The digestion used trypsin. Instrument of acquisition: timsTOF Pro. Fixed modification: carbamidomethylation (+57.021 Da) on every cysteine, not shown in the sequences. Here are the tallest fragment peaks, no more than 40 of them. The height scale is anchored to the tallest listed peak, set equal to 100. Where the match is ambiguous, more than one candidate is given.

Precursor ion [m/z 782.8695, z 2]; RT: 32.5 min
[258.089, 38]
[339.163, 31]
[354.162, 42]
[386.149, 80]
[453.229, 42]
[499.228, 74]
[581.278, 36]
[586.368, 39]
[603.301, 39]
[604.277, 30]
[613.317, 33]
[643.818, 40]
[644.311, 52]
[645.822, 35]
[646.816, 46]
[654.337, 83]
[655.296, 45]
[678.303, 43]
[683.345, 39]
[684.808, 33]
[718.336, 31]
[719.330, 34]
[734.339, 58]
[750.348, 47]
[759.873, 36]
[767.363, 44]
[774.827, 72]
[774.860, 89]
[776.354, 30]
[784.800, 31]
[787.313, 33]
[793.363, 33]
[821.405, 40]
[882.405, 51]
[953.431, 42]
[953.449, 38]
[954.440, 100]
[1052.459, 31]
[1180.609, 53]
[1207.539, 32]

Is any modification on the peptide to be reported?
None.

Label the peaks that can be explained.
258.089 -> b2, 386.149 -> b3, 499.228 -> b4, 604.277 -> b11++, 645.822 -> y12-NH3++, 654.337 -> y12++, 683.345 -> b6, 734.339 -> y13++, 750.348 -> y7-NH3, 767.363 -> y7, 882.405 -> y8, 953.449 -> y9, 1207.539 -> b11

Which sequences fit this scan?
PCQLLADHANSPNK (prob. 99%)

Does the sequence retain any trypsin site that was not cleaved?
There are none.